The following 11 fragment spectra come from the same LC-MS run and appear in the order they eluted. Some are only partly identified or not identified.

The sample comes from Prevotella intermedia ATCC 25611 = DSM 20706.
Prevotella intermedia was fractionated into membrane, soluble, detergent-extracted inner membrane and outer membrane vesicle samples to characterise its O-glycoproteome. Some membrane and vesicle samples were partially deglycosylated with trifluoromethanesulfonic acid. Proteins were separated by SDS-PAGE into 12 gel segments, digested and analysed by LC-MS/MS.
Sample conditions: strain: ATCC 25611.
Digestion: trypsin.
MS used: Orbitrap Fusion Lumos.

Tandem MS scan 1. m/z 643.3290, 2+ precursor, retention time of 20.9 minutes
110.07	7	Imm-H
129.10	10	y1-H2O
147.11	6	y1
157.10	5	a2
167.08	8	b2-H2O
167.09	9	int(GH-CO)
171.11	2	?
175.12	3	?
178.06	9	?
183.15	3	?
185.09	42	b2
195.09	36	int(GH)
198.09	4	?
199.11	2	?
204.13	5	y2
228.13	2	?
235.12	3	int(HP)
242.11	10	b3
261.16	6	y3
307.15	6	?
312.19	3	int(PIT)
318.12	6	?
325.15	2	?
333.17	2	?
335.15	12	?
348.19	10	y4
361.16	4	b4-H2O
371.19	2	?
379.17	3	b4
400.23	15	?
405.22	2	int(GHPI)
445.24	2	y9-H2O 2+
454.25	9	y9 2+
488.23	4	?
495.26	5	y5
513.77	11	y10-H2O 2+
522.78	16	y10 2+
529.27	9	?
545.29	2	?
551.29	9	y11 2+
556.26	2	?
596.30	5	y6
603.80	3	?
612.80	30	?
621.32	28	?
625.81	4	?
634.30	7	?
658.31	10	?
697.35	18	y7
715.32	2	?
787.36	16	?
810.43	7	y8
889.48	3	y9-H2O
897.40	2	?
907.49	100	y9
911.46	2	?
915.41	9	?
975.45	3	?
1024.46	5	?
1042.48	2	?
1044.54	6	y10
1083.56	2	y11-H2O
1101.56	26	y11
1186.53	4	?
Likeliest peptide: T(-18.01)TGHPITTFSGGK
Reliability: 0.45
Other contenders: TT(-18.01)GHPITTFSGGK - 0.45
Neutral mass: 1284.643 Da

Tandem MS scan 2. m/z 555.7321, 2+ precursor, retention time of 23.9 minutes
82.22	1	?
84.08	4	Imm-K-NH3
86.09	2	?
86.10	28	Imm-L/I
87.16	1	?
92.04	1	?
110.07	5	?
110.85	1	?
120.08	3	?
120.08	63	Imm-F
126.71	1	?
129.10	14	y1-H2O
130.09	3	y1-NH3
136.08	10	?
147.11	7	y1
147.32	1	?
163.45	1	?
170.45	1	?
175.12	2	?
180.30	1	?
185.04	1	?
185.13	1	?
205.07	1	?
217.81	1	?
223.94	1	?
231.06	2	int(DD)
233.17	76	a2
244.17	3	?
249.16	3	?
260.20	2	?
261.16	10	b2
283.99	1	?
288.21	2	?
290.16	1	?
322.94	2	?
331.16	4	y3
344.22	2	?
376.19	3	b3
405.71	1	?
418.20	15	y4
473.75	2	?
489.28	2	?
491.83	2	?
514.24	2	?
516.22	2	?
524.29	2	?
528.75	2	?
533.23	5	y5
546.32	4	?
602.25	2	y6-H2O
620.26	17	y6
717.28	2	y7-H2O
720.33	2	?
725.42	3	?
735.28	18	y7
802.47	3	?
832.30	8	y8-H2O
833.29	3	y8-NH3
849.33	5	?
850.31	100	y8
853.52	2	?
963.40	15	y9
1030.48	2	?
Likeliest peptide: FIDDSDSN(-17.03)SK
Reliability: 0.70
Other contenders: something else - 0.30
Neutral mass: 1109.450 Da

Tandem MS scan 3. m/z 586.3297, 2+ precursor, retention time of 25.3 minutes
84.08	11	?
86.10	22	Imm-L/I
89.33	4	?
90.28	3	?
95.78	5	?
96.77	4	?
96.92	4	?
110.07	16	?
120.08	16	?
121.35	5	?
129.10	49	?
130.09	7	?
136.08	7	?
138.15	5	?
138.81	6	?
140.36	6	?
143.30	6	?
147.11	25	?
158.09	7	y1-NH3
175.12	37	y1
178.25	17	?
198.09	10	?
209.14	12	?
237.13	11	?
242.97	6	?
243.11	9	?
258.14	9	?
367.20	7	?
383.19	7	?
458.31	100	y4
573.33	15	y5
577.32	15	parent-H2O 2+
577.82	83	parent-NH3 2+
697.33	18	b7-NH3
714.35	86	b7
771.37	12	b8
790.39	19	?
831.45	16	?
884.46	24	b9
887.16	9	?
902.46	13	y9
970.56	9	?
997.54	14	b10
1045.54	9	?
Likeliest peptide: RLNGSAN(+0.98)GLIR
Reliability: 0.99
Molecular formula: C48H86N18O16
Neutral mass: 1170.645 Da

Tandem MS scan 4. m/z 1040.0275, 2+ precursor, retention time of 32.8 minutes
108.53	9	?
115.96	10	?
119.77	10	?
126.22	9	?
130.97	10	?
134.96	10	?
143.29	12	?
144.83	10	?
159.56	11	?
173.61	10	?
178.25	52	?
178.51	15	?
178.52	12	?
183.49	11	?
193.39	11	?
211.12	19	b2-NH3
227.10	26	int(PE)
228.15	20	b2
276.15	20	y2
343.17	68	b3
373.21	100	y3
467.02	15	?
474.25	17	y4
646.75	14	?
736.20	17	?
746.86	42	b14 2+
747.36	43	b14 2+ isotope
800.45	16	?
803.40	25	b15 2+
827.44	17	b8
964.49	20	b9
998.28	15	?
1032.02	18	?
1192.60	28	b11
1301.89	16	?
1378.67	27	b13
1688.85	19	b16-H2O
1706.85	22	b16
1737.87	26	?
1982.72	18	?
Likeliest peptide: ARN(+0.98)AATQIHLDADNLTPEK
Reliability: 0.95
Molecular formula: C87H143N27O32
Neutral mass: 2078.040 Da

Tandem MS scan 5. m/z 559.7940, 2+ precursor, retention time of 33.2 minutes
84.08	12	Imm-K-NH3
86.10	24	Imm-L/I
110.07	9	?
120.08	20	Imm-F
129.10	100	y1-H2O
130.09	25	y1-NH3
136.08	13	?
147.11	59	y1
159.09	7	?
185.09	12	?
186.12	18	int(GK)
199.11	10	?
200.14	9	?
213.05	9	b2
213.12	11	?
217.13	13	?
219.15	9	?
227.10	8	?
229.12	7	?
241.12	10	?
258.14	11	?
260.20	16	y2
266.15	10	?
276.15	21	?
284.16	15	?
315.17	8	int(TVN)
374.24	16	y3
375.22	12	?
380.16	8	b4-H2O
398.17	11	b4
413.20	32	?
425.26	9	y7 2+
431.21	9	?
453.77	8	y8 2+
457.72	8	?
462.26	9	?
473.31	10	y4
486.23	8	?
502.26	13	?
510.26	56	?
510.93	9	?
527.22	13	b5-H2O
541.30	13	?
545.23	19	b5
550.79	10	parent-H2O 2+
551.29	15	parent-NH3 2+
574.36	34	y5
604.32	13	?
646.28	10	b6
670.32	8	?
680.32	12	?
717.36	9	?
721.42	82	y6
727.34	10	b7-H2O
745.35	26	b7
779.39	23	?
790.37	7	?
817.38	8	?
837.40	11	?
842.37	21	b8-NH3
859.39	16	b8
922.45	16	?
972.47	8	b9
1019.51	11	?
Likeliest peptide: DN(-17.03)GKFTVNIK
Reliability: 0.75
Other contenders: something else - 0.25
Neutral mass: 1117.573 Da

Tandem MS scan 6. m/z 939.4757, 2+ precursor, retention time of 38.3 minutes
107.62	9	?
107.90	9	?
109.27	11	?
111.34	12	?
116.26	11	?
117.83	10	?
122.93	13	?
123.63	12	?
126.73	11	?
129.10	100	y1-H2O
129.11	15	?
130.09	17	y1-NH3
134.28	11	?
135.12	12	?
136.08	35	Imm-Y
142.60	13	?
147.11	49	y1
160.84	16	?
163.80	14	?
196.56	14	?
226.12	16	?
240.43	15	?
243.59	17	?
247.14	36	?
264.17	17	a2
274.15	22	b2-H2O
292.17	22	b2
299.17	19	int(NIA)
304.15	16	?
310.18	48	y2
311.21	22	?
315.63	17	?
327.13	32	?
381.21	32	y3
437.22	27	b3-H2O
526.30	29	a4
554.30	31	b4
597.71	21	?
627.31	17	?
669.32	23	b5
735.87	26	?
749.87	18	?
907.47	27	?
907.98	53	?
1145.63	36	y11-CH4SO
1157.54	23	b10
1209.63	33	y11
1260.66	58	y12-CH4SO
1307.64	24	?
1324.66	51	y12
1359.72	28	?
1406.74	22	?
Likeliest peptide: KYYVN(+0.98)GINGM(+15.99)LNIAYK
Reliability: 0.90
Molecular formula: C86H132N20O25S
Neutral mass: 1876.937 Da

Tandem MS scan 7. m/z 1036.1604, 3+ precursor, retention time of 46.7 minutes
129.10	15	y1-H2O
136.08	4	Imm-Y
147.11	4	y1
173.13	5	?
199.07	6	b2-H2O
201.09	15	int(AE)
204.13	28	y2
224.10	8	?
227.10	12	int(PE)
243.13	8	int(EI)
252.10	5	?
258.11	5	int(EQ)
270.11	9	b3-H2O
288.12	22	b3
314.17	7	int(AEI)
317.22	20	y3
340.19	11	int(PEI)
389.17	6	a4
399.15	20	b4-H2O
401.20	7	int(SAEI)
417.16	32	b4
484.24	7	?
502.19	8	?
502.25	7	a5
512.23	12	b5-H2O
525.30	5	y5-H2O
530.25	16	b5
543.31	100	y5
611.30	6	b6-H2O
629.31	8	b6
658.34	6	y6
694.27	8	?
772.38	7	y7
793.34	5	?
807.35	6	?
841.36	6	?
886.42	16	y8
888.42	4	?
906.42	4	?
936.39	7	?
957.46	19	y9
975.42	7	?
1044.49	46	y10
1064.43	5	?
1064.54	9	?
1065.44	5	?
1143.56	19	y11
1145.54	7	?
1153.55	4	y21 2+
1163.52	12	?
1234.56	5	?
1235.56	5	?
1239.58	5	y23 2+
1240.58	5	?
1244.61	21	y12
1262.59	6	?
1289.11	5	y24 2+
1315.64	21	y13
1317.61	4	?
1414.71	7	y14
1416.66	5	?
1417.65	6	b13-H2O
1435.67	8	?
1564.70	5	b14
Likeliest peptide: ESAEIVGDN(+0.98)YDKIEQVATVSANNDPEIGK
Reliability: 0.90
Molecular formula: C131H208N34O53
Neutral mass: 3105.459 Da

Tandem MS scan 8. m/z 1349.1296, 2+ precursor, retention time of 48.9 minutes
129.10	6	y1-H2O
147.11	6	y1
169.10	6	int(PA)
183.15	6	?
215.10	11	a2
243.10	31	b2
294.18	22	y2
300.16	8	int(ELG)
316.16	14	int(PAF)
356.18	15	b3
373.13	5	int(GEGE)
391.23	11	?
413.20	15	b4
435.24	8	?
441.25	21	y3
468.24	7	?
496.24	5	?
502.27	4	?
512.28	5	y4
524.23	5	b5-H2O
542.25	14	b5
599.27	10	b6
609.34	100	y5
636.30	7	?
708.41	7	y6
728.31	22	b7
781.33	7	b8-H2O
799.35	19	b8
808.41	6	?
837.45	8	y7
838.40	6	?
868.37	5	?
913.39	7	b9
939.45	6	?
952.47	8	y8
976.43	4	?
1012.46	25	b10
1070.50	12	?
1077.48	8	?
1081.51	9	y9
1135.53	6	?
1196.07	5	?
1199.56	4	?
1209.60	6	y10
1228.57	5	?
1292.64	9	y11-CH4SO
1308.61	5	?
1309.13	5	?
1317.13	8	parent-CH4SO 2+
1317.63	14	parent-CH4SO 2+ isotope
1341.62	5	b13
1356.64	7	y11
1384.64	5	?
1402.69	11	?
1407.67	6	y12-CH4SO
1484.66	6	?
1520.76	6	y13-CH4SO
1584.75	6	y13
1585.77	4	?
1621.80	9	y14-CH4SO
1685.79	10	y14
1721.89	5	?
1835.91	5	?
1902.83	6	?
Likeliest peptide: (+26.02)-SELGEGEANVTLDM(+15.99)KEDEVPAFFK
Reliability: 0.90
Neutral mass: 2696.245 Da

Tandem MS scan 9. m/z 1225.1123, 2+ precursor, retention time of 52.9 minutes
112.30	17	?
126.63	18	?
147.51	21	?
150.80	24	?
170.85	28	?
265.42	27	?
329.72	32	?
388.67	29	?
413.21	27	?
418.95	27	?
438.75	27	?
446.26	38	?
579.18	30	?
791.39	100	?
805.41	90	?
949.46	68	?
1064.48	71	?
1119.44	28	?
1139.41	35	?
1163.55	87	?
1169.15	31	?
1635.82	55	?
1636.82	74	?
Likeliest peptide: no reliable match
Neutral mass: 2448.210 Da

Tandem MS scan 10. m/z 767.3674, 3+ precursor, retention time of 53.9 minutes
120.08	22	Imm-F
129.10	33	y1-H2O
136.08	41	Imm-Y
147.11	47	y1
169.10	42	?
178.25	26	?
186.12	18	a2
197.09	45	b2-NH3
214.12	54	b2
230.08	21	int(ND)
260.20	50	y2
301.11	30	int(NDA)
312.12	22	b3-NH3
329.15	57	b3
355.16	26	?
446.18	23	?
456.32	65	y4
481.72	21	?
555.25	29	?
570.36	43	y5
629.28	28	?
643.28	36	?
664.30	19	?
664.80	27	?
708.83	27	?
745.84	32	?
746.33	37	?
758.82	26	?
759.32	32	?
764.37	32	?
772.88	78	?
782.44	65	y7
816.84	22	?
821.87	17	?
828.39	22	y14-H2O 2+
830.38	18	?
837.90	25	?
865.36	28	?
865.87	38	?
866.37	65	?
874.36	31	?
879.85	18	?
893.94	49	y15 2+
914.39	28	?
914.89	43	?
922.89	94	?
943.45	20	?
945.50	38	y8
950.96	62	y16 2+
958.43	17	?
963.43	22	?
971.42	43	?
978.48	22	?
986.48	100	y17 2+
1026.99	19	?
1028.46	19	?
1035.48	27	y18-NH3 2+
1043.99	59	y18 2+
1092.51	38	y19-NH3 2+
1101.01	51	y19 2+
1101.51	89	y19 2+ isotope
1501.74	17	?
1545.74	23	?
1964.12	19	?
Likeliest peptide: VNDANIEPVFFAYPDNPVLK, carrying a calcium ion in place of two protons (+37.947 Da) at an undetermined site
Reliability: 0.90
Neutral mass: 2299.080 Da

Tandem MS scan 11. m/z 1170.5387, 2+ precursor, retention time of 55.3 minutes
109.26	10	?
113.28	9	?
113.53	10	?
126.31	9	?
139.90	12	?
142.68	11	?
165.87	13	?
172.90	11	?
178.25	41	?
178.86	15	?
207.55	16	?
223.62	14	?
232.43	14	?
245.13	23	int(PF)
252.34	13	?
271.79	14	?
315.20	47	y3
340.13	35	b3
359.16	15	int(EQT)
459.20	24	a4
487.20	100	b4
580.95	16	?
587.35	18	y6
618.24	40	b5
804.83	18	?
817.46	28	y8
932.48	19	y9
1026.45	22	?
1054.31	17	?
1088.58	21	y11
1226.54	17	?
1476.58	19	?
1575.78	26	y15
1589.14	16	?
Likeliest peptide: C(+39.99)VPFMFEQTEGVDMVSGKPAK
Reliability: 0.35
Other contenders: something else - 0.65
Neutral mass: 2339.063 Da